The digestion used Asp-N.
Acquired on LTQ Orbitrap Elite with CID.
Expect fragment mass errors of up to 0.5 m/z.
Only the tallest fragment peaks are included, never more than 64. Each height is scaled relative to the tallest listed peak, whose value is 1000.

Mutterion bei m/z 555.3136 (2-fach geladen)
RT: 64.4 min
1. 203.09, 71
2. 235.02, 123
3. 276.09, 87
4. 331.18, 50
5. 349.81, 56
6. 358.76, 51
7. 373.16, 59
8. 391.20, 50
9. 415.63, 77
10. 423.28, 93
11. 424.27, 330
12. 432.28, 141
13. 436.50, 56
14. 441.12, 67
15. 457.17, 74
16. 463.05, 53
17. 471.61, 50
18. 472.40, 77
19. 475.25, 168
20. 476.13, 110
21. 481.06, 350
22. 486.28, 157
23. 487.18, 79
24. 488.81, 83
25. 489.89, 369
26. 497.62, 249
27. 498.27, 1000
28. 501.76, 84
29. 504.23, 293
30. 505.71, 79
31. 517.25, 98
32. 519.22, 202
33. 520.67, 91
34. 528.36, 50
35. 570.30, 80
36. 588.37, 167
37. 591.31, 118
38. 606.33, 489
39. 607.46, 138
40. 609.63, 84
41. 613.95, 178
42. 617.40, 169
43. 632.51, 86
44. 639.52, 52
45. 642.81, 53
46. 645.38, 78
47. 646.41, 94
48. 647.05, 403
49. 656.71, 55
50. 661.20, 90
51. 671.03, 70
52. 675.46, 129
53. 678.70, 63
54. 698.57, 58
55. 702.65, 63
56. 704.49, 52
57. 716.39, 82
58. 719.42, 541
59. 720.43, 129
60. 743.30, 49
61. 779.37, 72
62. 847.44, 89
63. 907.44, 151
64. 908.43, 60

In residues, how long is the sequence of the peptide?
10 residues.

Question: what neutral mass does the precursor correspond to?
By the relation M = (m/z − 1.00728) × 2, M is 1108.613 Da.

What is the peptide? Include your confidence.
DFKLSSTKAL, near certain

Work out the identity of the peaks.
498.27 y9^2, 719.42 y7, 606.33 y6, 489.89 b9^2, 424.27 y8^2, 504.23 b4, 519.22 y5, 588.37 y6-H2O, 486.28 b4-H2O, 907.44 b8, 432.28 y4, 607.46 y6+i, 720.43 y7+i, 235.02 a2, 591.31 b5, 847.44 y8, 779.37 b7, 203.09 y2, 908.43 b8+i, 373.16 b3-H2O, 391.20 b3, 331.18 y3